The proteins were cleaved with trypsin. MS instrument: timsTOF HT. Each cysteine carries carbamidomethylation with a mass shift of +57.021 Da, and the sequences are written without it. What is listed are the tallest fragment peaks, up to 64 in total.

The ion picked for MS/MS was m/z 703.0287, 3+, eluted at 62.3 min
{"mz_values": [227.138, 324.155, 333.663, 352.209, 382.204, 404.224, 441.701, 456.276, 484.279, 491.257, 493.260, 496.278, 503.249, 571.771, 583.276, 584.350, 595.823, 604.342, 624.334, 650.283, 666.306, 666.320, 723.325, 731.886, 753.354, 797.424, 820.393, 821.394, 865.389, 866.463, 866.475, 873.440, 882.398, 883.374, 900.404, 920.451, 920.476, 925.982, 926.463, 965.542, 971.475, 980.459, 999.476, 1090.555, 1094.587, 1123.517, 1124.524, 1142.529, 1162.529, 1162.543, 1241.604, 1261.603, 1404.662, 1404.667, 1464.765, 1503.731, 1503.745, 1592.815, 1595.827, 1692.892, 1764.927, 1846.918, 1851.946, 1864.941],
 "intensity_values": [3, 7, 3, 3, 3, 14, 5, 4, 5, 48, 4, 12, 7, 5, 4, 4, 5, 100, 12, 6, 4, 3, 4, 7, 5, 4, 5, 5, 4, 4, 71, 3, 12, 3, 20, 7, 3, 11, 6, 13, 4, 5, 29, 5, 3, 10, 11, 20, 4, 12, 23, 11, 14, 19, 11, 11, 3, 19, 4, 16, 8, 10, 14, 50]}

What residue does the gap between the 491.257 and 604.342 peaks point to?
Gap 113.085: leucine or isoleucine (L/I), residue mass 113.084.

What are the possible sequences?
IEPGVQSNTSEVYVLSQTR - almost certain, 99%

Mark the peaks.
y3	404.224
y4	491.257
y5	604.342
y6++	352.209
y7	866.475
y8	965.542
y9	1094.587
y17	1864.941
b5	496.278
b6	624.334
b9	926.463
b11	1142.529
b12	1241.604
b13	1404.662
b14	1503.731
y17-H2O	1846.918
b11-H2O	1124.524
Likely also present: DVVGLVVAM(+15.99)PDGSK (2+), giving b5 484.279, y5 503.249, y6 650.283, y8 820.393